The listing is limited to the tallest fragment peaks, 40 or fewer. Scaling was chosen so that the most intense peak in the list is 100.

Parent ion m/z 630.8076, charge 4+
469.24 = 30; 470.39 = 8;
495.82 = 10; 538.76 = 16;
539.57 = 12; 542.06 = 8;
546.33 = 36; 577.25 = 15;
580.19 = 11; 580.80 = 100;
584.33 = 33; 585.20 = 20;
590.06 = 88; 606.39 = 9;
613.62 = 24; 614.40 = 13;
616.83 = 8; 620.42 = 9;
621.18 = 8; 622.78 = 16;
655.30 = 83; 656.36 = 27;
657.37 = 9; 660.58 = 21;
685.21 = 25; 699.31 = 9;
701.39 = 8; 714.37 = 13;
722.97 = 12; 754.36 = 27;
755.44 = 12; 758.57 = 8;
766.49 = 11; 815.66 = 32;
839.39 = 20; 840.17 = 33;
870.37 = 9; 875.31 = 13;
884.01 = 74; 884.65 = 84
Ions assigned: 469.24 y3 +YMR, 584.33 y4 +D, 754.36 y6 +VA, 722.97 y12^2+, 538.76 b9^2+, 620.42 b10^2+ +Y, 758.57 b12^2+ +IY, 815.66 b14^2+ +GG, 884.01 b15^2+ +H, 622.78 y15^3+ or b16^3+, 655.30 y5 or b6, 470.39 y3 isotope, 755.44 y6 isotope
Sequence: (-17.03)-QLDSDIHRKYIYGGHVADYMR [secure]
Modified residues: cyclisation to pyroglutamate on the N-terminus | Calculated monoisotopic mass: 2519.2016 Da | Precursor mass error: -0.1 ppm | Explained intensity: 36% | Observed mass: 2519.201 Da

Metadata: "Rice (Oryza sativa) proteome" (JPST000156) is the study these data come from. Sample species: Oryza sativa. Proteins were cut into peptides with trypsin. Run on LTQ Orbitrap. MS2 resolution: low (0.5 m/z tolerance).